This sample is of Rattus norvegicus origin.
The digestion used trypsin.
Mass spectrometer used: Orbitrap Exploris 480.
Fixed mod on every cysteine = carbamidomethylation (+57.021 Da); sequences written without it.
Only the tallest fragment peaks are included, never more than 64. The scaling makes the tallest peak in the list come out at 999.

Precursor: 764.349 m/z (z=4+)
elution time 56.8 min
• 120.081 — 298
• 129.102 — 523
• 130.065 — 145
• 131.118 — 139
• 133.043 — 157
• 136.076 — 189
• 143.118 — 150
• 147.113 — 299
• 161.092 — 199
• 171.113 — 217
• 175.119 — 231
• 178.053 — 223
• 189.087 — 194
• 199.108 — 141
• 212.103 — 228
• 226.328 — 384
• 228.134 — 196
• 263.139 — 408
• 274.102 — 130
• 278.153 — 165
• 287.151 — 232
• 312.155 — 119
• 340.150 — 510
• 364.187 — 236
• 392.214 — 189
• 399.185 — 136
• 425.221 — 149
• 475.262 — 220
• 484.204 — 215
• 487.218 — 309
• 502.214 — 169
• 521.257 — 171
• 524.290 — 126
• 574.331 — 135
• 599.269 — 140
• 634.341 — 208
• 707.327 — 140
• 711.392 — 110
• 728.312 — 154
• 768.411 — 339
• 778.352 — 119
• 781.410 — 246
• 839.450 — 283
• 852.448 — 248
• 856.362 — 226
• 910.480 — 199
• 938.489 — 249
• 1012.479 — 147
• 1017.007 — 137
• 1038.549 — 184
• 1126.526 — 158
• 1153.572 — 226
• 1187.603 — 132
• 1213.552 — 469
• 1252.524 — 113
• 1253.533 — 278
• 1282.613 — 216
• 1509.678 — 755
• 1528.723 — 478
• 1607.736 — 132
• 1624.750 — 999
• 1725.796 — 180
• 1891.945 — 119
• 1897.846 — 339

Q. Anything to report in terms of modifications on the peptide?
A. Nope.

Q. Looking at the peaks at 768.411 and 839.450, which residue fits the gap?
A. They sit 71.039 apart, and that matches alanine (A) (residue mass 71.037).

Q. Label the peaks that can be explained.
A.
y1 +R	175.119
y4 +TQA	475.262
y5 +V	574.331
y6 +H	711.392
y7 +G	768.411
y8 +A	839.450
y9 +A	910.480
y10 +Q	1038.549
y11 +D	1153.572
y12 +E	1282.613
y13^2 +M	707.327
y15 +PN	1624.750
y16 +T	1725.796
y18 +GD	1897.846
b2 +ST	189.087
y15-17	1607.736
b16-18	1509.678
a2	161.092
int GIG	228.134
int GDT	274.102
int PTAE	399.185
int PTAEAE	599.269

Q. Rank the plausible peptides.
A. STPTAEAEEAGIGDTPNMEDQAAGHVTQAR (99%)

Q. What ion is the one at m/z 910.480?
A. It is y9 at m/z 910.480: the last 9 residues (AAGHVTQAR), charge 1+.

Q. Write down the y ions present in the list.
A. y1, y4, y5, y6, y7, y8, y9, y10, y11, y12, y13, y15, y16 and y18.